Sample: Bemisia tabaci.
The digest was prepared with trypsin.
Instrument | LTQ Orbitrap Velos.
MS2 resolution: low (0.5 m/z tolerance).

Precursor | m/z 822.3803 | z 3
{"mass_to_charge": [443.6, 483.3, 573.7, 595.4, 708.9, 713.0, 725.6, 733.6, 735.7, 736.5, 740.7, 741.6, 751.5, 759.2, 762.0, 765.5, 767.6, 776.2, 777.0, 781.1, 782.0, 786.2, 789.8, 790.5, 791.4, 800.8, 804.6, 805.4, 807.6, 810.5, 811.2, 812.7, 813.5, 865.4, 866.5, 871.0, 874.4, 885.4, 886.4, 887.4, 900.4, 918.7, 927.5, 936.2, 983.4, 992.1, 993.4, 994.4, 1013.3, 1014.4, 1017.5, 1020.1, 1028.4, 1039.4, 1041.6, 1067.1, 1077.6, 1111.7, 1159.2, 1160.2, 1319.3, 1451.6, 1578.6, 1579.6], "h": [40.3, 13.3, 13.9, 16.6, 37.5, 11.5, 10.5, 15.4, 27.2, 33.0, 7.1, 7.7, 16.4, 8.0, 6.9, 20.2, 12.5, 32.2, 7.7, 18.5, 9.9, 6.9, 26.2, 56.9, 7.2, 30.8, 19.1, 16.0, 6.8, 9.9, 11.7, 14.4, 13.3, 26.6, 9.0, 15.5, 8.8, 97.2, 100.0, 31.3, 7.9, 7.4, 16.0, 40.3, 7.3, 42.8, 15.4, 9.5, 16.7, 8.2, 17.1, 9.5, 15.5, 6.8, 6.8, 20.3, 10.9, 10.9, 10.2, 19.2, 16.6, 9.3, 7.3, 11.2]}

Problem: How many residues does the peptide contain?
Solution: 22 residues.

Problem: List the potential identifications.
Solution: {"(pyro)-QGTNVELDC(mmts)SKDPIANGVYVWK": 0.90}

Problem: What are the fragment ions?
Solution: b5 (483.3), y10 2+ (573.7), y4 (595.4), b13 2+ (708.9), y6 (751.5), b14 2+ (765.5), b15 2+ (800.8), y14-H2O 2+ (804.6), y7 (865.4), y7 isotope (866.5), y15 2+ (871.0), b17 2+ (886.4), b18 2+ (936.2), y17 2+ (992.1), b19 2+ (1017.5), y18 2+ (1041.6), b20 2+ (1067.1), b21 2+ (1160.2), b12 (1319.3)